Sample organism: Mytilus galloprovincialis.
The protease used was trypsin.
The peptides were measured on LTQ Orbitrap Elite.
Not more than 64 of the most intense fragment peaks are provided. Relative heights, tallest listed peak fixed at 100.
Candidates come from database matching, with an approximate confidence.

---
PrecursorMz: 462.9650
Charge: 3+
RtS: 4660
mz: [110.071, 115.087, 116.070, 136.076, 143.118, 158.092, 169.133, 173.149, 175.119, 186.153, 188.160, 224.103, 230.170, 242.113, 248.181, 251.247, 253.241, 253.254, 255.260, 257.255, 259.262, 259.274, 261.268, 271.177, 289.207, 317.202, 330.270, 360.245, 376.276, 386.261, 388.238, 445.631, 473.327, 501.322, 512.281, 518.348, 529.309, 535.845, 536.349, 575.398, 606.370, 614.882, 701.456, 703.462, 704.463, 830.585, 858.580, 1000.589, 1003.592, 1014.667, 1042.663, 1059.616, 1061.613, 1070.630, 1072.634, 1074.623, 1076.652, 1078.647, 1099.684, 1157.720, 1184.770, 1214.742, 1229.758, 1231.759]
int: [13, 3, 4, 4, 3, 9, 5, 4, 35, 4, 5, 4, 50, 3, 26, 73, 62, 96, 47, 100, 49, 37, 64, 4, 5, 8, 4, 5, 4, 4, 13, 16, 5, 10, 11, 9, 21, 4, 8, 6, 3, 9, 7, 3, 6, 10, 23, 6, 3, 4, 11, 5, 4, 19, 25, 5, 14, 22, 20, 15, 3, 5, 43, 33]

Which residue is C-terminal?
The residue is arginine (R).

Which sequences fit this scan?
(+229.16)-SALK(+229.16)PSGLR
Estimated probability: 90%
Competing matches: none close

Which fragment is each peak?
158.092 y1-NH3, 175.119 y1, 230.170 intact tag, 271.177 y2-NH3, 289.207 a1, 317.202 b1, 360.245 a2, 388.238 b2, 473.327 a3, 501.322 b3, 512.281 y5-NH3, 529.309 y5, 535.845 y8++, 830.585 a4, 858.580 b4, 1014.667 a6, 1042.663 b6, 1099.684 b7